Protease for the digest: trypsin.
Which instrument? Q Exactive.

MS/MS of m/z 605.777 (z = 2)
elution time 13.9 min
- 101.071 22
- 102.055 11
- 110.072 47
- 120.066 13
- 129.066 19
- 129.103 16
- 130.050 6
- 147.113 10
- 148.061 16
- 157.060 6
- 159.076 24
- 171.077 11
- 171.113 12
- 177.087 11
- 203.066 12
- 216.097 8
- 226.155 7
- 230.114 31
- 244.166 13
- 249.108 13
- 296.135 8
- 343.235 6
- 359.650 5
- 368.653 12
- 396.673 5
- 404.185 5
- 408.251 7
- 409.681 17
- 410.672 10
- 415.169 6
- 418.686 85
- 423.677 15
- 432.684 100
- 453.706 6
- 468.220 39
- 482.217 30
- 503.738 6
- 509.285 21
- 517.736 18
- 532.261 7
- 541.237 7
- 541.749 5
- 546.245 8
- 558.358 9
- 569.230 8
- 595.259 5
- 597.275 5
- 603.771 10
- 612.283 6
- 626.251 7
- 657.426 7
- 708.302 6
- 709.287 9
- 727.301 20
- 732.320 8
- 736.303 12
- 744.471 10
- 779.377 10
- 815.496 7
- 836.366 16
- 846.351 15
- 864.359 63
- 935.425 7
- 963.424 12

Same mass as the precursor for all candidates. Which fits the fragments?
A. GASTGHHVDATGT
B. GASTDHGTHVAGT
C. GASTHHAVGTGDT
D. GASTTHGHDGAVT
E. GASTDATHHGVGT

B = GASTDHGTHVAGT.

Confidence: near certain, 99%
Ion assignments: y1 = 120.066, y2 = 177.087, y8 = 779.377, y11^2+ = 541.749, b2 = 129.066, b3 = 216.097, b6 = 569.230, b7 = 626.251, b8 = 727.301, b9 = 864.359, b9^2+ = 432.684, b10 = 963.424, b10^2+ = 482.217, b11^2+ = 517.736, b12^2+ = 546.245, y1-H2O = 102.055, y2-H2O = 159.076, y3-H2O = 230.114, b8-H2O = 709.287, b9-H2O = 846.351, b9-H2O^2+ = 423.677, a2 = 101.071, a6 = 541.237, a9 = 836.366, internal VA = 171.113, internal HGT = 296.135, immonium H = 110.072